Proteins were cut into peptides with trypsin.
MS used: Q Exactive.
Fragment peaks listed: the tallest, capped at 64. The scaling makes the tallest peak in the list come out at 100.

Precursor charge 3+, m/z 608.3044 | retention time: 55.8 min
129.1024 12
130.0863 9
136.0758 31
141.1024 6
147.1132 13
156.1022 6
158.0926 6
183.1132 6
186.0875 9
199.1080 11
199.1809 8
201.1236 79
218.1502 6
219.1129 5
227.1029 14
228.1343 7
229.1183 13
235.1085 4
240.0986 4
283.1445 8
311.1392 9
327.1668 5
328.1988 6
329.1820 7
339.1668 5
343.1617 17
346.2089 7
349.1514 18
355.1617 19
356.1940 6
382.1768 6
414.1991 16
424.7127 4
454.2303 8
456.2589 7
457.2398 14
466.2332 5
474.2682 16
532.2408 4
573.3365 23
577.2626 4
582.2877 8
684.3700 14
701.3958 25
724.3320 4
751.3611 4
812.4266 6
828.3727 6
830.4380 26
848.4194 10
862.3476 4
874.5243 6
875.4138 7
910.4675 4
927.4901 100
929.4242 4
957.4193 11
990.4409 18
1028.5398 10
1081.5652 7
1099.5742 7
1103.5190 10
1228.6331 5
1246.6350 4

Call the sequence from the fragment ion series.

Given a precursor m/z of 608.3044 and a charge of 3+, the neutral mass equals 1821.891 Da.

y series, read from the C-terminus, beginning at water plus a proton (19.018):
y1 147.1132: +128.0954 = K
y2 218.1502: +71.0370 = A
y3 346.2089: +128.0587 = Q
y4 474.2682: +128.0593 = Q
y5 573.3365: +99.0683 = V
y6 701.3958: +128.0593 = Q
y7 830.4380: +129.0422 = E
y8 927.4901: +97.0521 = P
y9 1028.5398: +101.0497 = T
y10 1099.5742: +71.0344 = A
y11 1246.6350: +147.0608 = F
Step from the final y ion to the whole peptide (MH+): 576.26 = a gap of unknown composition

b ladder, read from the N-terminal end, beginning with a proton (1.007):
b2 229.1183: +228.1110 = tentatively D + L/I, or E + V, or M + P, order unknown
b3 343.1617: +114.0434 = N
b4 414.1991: +71.0374 = A
b5 577.2626: +163.0635 = Y
b6 724.3320: +147.0694 = F

Together the steps give [gap 228.1110]NAYFATPEQVQQAK, with each open stretch written as its mass.

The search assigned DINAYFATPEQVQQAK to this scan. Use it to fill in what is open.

- DI: calculated 228.111, observed 228.1110
Its calculated mass is 1821.890 Da, and the precursor gives 1821.891.

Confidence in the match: firm, 99%
Ion assignments:
mz,ion
147.1132,y1
218.1502,y2
346.2089,y3
474.2682,y4
573.3365,y5
701.3958,y6
830.4380,y7
927.4901,y8
1028.5398,y9
1099.5742,y10
1246.6350,y11
229.1183,b2
343.1617,b3
414.1991,b4
577.2626,b5
724.3320,b6
129.1024,y1-18
130.0863,y1-17
328.1988,y3-18
329.1820,y3-17
456.2589,y4-18
457.2398,y4-17
684.3700,y6-17
812.4266,y7-18
910.4675,y8-17
1081.5652,y10-18
1228.6331,y11-18
201.1236,a2
158.0926,int(NA-28)
186.0875,int(NA)
199.1080,int(TP)
219.1129,int(FA)
227.1029,int(PE)
228.1343,int(IN)
235.1085,int(AY)
283.1445,int(YF-28)
311.1392,int(YF)
349.1514,int(NAY)
355.1617,int(PEQ)
356.1940,int(QVQ)
382.1768,int(AYF)
454.2303,int(PEQV)
582.2877,int(PEQVQ)
136.0758,Y immonium